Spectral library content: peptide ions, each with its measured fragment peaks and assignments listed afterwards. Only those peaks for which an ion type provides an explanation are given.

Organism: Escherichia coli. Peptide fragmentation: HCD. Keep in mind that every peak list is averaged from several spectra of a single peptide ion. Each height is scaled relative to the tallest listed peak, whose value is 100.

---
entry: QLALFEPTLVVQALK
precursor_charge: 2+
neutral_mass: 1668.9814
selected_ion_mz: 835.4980
peaks:
  - [120.08, 72, "Imm-F"]
  - [129.10, 79, "y(1)-H2O+"]
  - [130.09, 14, "y(1)-NH3+"]
  - [147.11, 26, "y(1)+"]
  - [197.13, 44, "int. TL-H2O"]
  - [214.16, 64, "a(2)+"]
  - [215.14, 32, "int. TL"]
  - [224.14, 17, "b(2)-H2O+"]
  - [225.12, 15, "b(2)-NH3+"]
  - [228.13, 16, "int. VQ"]
  - [242.15, 76, "b(2)+"]
  - [277.12, 20, "int. FE"]
  - [295.18, 27, "b(3)-H2O+"]
  - [296.16, 24, "b(3)-NH3+"]
  - [313.19, 100, "b(3)+"]
  - [408.26, 15, "b(4)-H2O+"]
  - [409.24, 30, "b(4)-NH3+"]
  - [411.26, 15, "int. PTLV"]
  - [426.27, 14, "b(4)+"]
  - [459.29, 20, "y(4)+"]
  - [558.36, 24, "y(5)+"]
  - [826.49, 14, "precursor-H2O++"]
  - [968.62, 89, "y(9)+"]
  - [1097.66, 32, "y(10)+"]
  - [1244.72, 40, "y(11)+"]
  - [1428.84, 17, "y(13)+"]
Probability: 99%

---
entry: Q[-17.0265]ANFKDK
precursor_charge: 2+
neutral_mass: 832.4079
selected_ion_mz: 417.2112
peaks:
  - [84.04, 25, "a(1)+"]
  - [84.08, 95, "Imm-K-NH3"]
  - [87.06, 31, "Imm-N"]
  - [88.04, 9, "Imm-D"]
  - [101.11, 7, "Imm-K"]
  - [120.08, 71, "Imm-F"]
  - [129.10, 100, "y(1)-H2O+"]
  - [130.09, 38, "y(1)-NH3+"]
  - [147.11, 51, "y(1)+"]
  - [155.08, 53, "a(2)+"]
  - [183.08, 34, "b(2)+"]
  - [244.13, 12, "y(2)-H2O+"]
  - [245.11, 4, "y(2)-NH3+"]
  - [262.14, 50, "y(2)+"]
  - [276.17, 10, "int. FK"]
  - [297.12, 53, "b(3)+"]
  - [317.66, 10, "y(5)-NH3++"]
  - [326.18, 13, "y(5)++"]
  - [353.18, 4, "y(6)-NH3++"]
  - [361.69, 6, "y(6)++"]
  - [372.22, 9, "y(3)-H2O+"]
  - [390.23, 29, "y(3)+"]
  - [391.19, 5, "int. FKD"]
  - [408.20, 6, "precursor-H2O++"]
  - [408.70, 17, "precursor-NH3++"]
  - [444.18, 5, "b(4)+"]
  - [519.29, 5, "y(4)-H2O+"]
  - [537.30, 32, "y(4)+"]
  - [634.32, 8, "y(5)-NH3+"]
  - [651.34, 8, "y(5)+"]
  - [687.31, 12, "b(6)+"]
  - [688.30, 5, "b(6)+ 13C"]
Probability: 99%

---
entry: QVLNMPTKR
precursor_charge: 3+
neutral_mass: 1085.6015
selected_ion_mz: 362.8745
peaks:
  - [101.07, 9, "a(1)+"]
  - [104.05, 37, "Imm-M"]
  - [112.09, 5, "Imm-R-NH3"]
  - [158.09, 8, "y(1)-NH3+"]
  - [175.12, 55, "y(1)+"]
  - [200.14, 12, "a(2)+"]
  - [210.12, 12, "b(2)-H2O+"]
  - [211.11, 8, "b(2)-NH3+"]
  - [228.13, 28, "b(2)+"]
  - [251.16, 21, "y(4)++"]
  - [303.21, 6, "y(2)+"]
  - [308.17, 6, "y(5)-NH3++"]
  - [316.68, 8, "y(5)++"]
  - [323.21, 9, "b(3)-H2O+"]
  - [356.87, 10, "precursor-H2O+++"]
  - [365.19, 6, "y(6)-NH3++"]
  - [373.70, 10, "y(6)++"]
  - [404.26, 18, "y(3)+"]
  - [430.24, 11, "y(7)++"]
  - [437.25, 35, "b(4)-H2O+"]
  - [483.30, 8, "y(4)-H2O+"]
  - [484.29, 6, "y(4)-NH3+"]
  - [501.31, 100, "y(4)+"]
  - [632.35, 17, "y(5)+"]
  - [729.37, 6, "y(6)-NH3+"]
  - [746.40, 15, "y(6)+"]
Probability: 99%